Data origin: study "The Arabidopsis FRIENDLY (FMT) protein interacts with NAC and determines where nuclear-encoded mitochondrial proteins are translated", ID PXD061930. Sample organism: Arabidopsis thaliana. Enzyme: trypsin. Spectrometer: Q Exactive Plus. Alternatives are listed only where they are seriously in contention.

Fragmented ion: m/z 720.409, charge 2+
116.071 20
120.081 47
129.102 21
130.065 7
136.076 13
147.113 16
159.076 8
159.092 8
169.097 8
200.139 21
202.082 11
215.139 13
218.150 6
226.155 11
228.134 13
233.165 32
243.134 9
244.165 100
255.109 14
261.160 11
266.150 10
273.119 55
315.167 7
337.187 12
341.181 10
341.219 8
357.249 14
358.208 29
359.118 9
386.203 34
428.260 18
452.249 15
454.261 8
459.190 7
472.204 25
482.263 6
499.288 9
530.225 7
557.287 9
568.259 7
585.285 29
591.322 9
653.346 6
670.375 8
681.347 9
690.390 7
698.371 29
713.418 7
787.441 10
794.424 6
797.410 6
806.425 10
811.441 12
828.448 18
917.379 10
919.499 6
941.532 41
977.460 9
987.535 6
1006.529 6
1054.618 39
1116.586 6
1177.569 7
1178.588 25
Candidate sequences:
#1 ASNILLDENLIPK, 99%
Modifications: none
Molecular formula: C64H110N16O21
Order taken from the database: A1-S2, E8-L10
Fragment matches:
147.113 y1
244.165 y2
357.249 y3
713.418 y6
828.448 y7
941.532 y8
1054.618 y9
159.076 b2
273.119 b3
386.203 b4
499.288 b5
129.102 y1-H2O
226.155 y2-H2O
255.109 b3-H2O
482.263 b5-NH3
358.208 a4
315.167 int SNI
341.219 int NIL
359.118 int DEN
472.204 int LDEN